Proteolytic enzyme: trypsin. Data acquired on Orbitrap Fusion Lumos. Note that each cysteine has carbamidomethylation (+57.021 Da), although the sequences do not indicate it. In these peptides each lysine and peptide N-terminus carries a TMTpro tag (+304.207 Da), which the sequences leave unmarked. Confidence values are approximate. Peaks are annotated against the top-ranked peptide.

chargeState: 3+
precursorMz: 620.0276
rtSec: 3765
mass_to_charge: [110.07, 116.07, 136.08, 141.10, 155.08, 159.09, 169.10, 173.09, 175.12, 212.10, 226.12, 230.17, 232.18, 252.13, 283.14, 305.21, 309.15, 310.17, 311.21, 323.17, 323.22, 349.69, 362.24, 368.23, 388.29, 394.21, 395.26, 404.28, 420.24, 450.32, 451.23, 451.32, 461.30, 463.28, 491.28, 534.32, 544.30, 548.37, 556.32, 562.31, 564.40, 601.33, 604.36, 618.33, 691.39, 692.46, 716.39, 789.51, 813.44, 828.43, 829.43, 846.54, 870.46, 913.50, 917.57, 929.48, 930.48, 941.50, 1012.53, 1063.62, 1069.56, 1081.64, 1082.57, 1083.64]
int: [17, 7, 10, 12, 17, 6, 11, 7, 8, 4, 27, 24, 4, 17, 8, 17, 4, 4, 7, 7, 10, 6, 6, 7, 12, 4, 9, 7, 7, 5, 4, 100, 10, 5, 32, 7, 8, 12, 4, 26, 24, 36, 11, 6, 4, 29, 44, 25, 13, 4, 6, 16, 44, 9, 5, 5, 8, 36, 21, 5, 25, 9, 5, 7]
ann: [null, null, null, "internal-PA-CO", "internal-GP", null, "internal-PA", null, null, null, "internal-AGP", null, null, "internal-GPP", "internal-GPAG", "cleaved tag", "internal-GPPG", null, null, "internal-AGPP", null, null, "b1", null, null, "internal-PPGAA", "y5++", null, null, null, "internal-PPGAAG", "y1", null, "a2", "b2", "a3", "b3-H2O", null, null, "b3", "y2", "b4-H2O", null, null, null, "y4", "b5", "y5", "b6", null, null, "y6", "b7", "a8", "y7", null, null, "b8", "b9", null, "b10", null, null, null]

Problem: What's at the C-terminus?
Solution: Lysine, written K.

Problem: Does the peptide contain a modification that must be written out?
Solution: No.

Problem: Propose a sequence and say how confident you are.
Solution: GEAGPPGAAGPAGIK
ID confidence: confident
Competing matches: none

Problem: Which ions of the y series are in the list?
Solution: y1, y2, y4, y5, y6 and y7.

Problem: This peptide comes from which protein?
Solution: Collagen alpha-1(XI) chain (Col11a1, Q61245), residues 1280 to 1294.